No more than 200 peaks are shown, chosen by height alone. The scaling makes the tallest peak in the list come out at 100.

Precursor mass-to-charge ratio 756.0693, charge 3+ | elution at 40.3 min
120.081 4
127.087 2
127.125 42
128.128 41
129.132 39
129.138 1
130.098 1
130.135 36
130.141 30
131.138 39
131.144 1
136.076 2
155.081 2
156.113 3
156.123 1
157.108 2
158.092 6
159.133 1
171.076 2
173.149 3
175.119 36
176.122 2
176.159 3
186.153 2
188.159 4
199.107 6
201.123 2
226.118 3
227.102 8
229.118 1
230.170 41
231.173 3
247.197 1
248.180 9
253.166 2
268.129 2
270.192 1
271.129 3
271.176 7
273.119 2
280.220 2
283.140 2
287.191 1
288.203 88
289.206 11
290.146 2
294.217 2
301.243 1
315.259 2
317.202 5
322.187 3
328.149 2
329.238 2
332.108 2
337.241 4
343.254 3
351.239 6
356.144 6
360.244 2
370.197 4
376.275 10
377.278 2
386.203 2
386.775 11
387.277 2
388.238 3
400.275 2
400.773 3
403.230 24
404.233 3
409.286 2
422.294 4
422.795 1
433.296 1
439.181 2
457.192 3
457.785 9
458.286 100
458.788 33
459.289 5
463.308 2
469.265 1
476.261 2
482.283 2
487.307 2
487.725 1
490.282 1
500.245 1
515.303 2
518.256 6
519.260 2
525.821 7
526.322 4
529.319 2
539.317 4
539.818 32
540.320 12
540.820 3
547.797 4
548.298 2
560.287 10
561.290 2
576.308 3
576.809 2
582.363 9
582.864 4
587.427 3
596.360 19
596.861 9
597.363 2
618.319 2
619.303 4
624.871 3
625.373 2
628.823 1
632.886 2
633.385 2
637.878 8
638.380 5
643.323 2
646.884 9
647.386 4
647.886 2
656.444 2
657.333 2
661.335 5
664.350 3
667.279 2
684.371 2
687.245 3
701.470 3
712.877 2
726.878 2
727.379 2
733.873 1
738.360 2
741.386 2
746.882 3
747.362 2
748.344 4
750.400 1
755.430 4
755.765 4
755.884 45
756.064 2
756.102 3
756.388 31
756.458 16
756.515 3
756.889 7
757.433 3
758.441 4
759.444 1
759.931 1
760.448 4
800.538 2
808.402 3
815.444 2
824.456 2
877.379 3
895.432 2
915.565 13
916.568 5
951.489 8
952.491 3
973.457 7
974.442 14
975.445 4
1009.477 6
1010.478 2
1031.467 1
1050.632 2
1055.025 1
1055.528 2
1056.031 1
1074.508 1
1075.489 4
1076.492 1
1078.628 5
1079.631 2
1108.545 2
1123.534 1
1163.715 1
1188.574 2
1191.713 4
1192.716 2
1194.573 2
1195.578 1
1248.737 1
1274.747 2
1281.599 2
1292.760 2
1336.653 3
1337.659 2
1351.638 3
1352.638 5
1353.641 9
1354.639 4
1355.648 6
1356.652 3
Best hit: (tmt)-K(tmt)NVDYLTPEETN(deam)DLR [secure]
Chemical formula: C93[13C]8H162N22[15N]2O34
Error: -1.5 ppm
Explained intensity: 65%
Backbone bonds with an ion: 13 of 14
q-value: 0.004
Protein: Hemocyanin type 1 (A0A7R6RYX0)
Residues whose order the peaks leave open: P8-E9
Explained peaks:
127.125	reporter ion
128.128	reporter ion
129.132	reporter ion
129.138	reporter ion
130.135	reporter ion
130.141	reporter ion
131.138	reporter ion
131.144	reporter ion
136.076	imm. Y
157.108	y1-H2O
158.092	y1-NH3
175.119	y1
176.122	y1 13C
199.107	internal-TP
201.123	internal-DL-CO
227.102	internal-PE
229.118	internal-DL
230.170	tag ion
231.173	tag ion 13C
270.192	y2-H2O
271.176	y2-NH3
288.203	y2
289.206	y2 13C
294.217	b1^2+
328.149	internal-TPE
332.108	internal-TN(deam)D
351.239	b2^2+
356.144	internal-PEE
386.203	y3-NH3
400.773	b3^2+
403.230	y3
404.233	y3 13C
457.192	internal-TPEE
458.286	b4^2+
458.788	b4^2+ 13C
459.289	b4^2+ 13C2
487.725	y8^2+
500.245	y4-H2O
518.256	y4
519.260	y4 13C
539.818	b5^2+
540.320	b5^2+ 13C
540.820	b5^2+ 13C2
587.427	b1
596.360	b6^2+
596.861	b6^2+ 13C
597.363	b6^2+ 13C2
619.303	y5
637.878	b7-H2O^2+
638.380	b7-H2O^2+ 13C
646.884	b7^2+
647.386	b7^2+ 13C
647.886	b7^2+ 13C2
687.245	internal-PEETN(deam)D
701.470	b2
748.344	y6
750.400	precursor-NH3^3+
756.064	precursor^3+
759.931	b9^2+
800.538	b3
815.444	b10-H2O^2+
824.456	b10^2+
915.565	b4
916.568	b4 13C
974.442	y8
975.445	y8 13C
1050.632	a5
1075.489	y9
1076.492	y9 13C
1078.628	b5
1079.631	b5 13C
1163.715	a6
1188.574	y10
1191.713	b6
1192.716	b6 13C
1274.747	b7-H2O
1292.760	b7
1351.638	y11

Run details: Sample origin: Haliotis discus hannai. The sample was digested using trypsin. Tandem mass spectra were obtained on LTQ FT by means of HCD fragmentation.